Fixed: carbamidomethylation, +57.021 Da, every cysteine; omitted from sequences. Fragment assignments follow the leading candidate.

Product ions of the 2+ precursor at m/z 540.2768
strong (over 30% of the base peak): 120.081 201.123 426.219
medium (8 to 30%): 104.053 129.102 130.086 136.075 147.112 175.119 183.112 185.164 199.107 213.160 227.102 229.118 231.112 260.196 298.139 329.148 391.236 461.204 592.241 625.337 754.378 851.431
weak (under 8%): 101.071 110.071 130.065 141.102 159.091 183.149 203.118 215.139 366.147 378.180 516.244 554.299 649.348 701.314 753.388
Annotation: 147.11 y1 +K, 260.20 y2 +L, 391.24 y3 +M, 554.30 y4 +Y, 625.34 y5 +A, 754.38 y6 +E, 851.43 y7 +P, 426.22 y7++, 229.12 b2 +DL, 129.10 y1-H2O, 130.09 y1-NH3, 201.12 a2, 199.11 internal PE-CO, 227.10 internal PE, 298.14 internal PEA, 366.15 internal AYM, 461.20 internal PEAY, 592.24 internal PEAYM, 104.05 imm M, 136.08 imm Y
Match: DLPEAYMLK
Estimated probability: 0.99
Mods: none | Matched intensity: 70% | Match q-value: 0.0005 | Precursor neutral mass: 1078.539 Da

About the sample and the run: The sample analysed here came from Actinia fragacea. The sample: material: nematocysts; extract: SDT buffer protein extract, trypsin digest. Proteins were subjected to digestion with trypsin. Which instrument? Q Exactive HF.